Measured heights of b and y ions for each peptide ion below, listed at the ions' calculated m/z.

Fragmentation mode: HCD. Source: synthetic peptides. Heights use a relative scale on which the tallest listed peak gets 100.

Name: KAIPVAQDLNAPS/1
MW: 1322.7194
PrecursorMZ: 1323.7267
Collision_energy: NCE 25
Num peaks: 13
313.223 1 b3
509.345 6 b5
580.382 8 b6
708.440 12 b7
815.389 2 y8
823.467 18 b8
936.551 19 b9
1011.511 26 y10
1050.594 24 b10
1121.631 100 b11
1124.595 3 y11
1195.632 2 y12
1218.684 7 b12

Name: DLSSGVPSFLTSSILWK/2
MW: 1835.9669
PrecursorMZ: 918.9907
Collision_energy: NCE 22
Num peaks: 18
147.113 3 y1
229.118 4 b2
316.150 3 b3
333.192 2 y2
446.276 3 y3
460.204 11 b5
559.272 31 b6
639.858 11 y11 2+
689.392 1 y12 2+
733.424 1 y6
804.935 1 y15 2+
834.472 6 y7
947.556 5 y8
1094.625 1 y9
1181.656 3 y10
1278.709 100 y11
1377.778 1 y12
1434.799 3 y13

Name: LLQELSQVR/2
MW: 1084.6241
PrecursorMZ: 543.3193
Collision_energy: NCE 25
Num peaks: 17
175.119 14 y1
227.175 51 b2
274.187 13 y2
301.685 4 y5 2+
355.234 34 b3
402.246 19 y3
430.235 96 y7 2+
484.277 24 b4
486.777 28 y8 2+
489.278 64 y4
597.361 12 b5
602.362 42 y5
684.393 5 b6
731.405 72 y6
859.463 100 y7
911.520 3 b8
972.547 7 y8

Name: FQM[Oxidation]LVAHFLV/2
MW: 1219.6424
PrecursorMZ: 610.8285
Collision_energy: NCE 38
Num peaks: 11
118.086 13 y1
231.170 24 y2
276.134 100 b2
422.213 10 b7 2+
423.170 30 b3
515.298 31 y4
536.254 11 b4
586.335 13 y5
706.359 17 b6
843.418 12 b7
945.523 13 y8

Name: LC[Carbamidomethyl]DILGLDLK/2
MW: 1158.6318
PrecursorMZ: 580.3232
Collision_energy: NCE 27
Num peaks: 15
147.113 11 y1
260.197 16 y2
274.122 49 b2
375.224 11 y3
389.149 48 b3
488.308 5 y4
502.233 17 b4
523.781 25 y9 2+
545.329 44 y5
615.317 5 b5
658.413 47 y6
672.339 3 b6
771.497 22 y7
886.524 100 y8
1046.555 29 y9

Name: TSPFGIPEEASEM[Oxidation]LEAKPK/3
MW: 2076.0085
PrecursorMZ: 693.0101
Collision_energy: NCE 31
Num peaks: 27
147.113 10 y1
189.087 15 b2
244.166 21 y2
286.140 2 b3
372.261 5 y3
416.733 3 y7 2+
443.298 8 y4
481.255 2 y8 2+
524.771 5 y9 2+
560.289 3 y10 2+
572.340 8 y5
603.314 2 b6
624.811 3 y11 2+
685.424 8 y6
689.332 2 y12 2+
700.366 2 b7
737.858 100 y13 2+
794.400 6 y14 2+
822.911 32 y15 2+
832.460 4 y7
896.445 19 y16 2+
944.972 19 y17 2+
961.502 3 y8
1048.534 5 y9
1119.571 3 y10
1248.614 2 y11
1474.709 11 y13

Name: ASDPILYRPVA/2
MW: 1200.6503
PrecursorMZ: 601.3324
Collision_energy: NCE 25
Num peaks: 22
159.076 3 b2
189.123 1 y2
274.103 8 b3
286.176 9 y3
371.156 7 b4
416.258 1 y7 2+
442.277 14 y4
458.748 1 b8 2+
464.784 100 y8 2+
484.240 9 b5
507.274 1 b9 2+
522.298 19 y9 2+
556.809 3 b10 2+
565.814 1 y10 2+
597.324 13 b6
605.341 45 y5
718.425 45 y6
760.388 5 b7
831.509 12 y7
916.489 9 b8
928.561 34 y8
1043.588 7 y9

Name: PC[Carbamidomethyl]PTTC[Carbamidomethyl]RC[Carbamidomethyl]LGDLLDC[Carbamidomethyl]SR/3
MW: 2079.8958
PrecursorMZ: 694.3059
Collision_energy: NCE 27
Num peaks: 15
258.091 29 b2
422.182 3 y3
537.209 2 y4
573.746 1 b9 2+
650.293 2 y5
659.771 2 b11 2+
716.312 1 b12 2+
762.839 1 y12 2+
763.377 4 y6
813.363 2 y13 2+
830.368 1 b14 2+
863.887 3 y14 2+
912.414 100 y15 2+
935.425 2 y8
992.429 7 y16 2+

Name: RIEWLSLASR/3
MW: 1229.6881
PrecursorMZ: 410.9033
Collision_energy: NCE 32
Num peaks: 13
175.119 47 y1
262.151 9 y2
270.192 6 b2
293.161 3 b4 2+
333.188 63 y3
399.235 67 b3
446.272 35 y4
485.279 2 b8 2+
533.304 100 y5
585.314 70 b4
646.388 5 y6
698.398 16 b5
785.430 7 b6

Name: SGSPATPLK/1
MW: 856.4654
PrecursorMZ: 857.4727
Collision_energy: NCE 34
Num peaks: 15
145.061 1 b2
147.113 15 y1
232.093 2 b3
260.197 9 y2
329.146 2 b4
357.250 100 y3
400.183 8 b5
458.297 17 y4
501.230 14 b6
529.334 1 y5
598.283 2 b7
626.387 26 y6
711.367 3 b8
713.419 4 y7
770.441 1 y8

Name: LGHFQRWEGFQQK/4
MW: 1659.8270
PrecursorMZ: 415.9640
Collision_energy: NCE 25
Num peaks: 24
147.113 16 y1
154.589 1 b3 2+
171.113 4 b2
202.119 1 y3 2+
275.171 5 y2
304.164 2 y5 2+
308.172 7 b3
352.179 3 b8 3+
370.204 3 b6 2+
371.186 5 b9 3+
403.230 6 y3
463.243 4 b7 2+
497.581 6 y11 3+
505.581 7 b12 3+
516.588 100 y12 3+
527.765 8 b8 2+
539.775 2 y8 2+
550.298 4 y4
556.275 53 b9 2+
603.804 6 y9 2+
607.320 5 y5
629.809 8 b10 2+
677.339 27 y10 2+
693.839 2 b11 2+

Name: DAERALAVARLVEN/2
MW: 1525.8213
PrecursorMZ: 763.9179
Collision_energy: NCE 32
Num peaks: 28
133.061 4 y1
187.071 6 b2
262.103 4 y2
316.114 3 b3
361.172 2 y3
364.190 1 b7 2+
413.725 2 b8 2+
449.243 2 b9 2+
472.215 12 b4
474.256 1 y4
527.294 15 b10 2+
543.252 3 b5
583.836 4 b11 2+
606.365 22 y11 2+
630.357 2 y5
633.370 8 b12 2+
656.336 4 b6
670.886 3 y12 2+
697.891 79 b13 2+
701.394 7 y6
706.404 100 y13 2+
727.373 7 b7
800.462 7 y7
826.442 12 b8
871.500 11 y8
897.479 3 b9
984.584 7 y9
1055.621 11 y10

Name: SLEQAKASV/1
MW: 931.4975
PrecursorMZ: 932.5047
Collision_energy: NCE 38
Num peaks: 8
201.123 100 b2
205.118 4 y2
330.166 57 b3
404.250 34 y4
458.225 22 b4
475.287 11 y5
529.262 20 b5
728.394 23 b7